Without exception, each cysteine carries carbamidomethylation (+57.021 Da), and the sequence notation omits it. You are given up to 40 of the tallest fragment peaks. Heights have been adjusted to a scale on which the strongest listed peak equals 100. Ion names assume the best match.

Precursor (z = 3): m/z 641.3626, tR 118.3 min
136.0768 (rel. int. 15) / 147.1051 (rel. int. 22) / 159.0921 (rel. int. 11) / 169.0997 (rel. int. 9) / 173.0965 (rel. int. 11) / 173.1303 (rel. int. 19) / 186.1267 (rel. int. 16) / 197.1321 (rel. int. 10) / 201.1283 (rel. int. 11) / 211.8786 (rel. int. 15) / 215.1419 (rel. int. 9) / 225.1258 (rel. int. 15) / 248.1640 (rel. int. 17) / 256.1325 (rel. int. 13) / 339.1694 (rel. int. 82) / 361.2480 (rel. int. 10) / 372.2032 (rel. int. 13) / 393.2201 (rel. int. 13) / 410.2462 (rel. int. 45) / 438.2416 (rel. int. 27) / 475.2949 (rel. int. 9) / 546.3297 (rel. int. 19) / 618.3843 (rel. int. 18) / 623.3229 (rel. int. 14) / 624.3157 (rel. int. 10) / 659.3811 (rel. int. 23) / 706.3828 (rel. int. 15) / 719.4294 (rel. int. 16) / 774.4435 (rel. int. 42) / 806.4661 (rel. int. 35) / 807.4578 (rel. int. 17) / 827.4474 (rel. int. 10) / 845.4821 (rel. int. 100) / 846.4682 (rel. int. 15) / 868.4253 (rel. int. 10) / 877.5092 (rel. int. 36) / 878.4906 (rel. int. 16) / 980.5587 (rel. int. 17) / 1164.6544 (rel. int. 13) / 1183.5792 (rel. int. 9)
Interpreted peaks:
248.16	y2
361.25	y3
618.38	y6
719.43	y7
806.47	y8
877.51	y9
1164.65	y12
173.10	b2
659.38	y14-NH3²⁺
256.13	b3-H2O
827.45	b9-H2O
Putative IDs: {"ATTLSNAVSSLASTGLSLTK": "90%"}
Modified residues: none; Chemical formula: C81H144N22O31; Monoisotopic mass: 1921.0368 Da; Intensity explained: 24%; Bonds covered: 8 of 19; From protein: Phosphatidylinositol-binding clathrin assembly protein (PICALM, Q13492); Residues: 299-318; Taxon: Homo sapiens; Observed mass: 1921.066 Da; Stretches of unproven order: A1-T2, T3-V8, S9-L11, G15-S17, T19-K20

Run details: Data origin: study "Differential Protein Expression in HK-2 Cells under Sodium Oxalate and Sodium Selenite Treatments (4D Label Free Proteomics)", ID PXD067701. The sample is from Homo sapiens. Sample details: strain: HK-2; material: cells. Protein digestion was performed with trypsin. Spectra were recorded on Q Exactive using HCD fragmentation.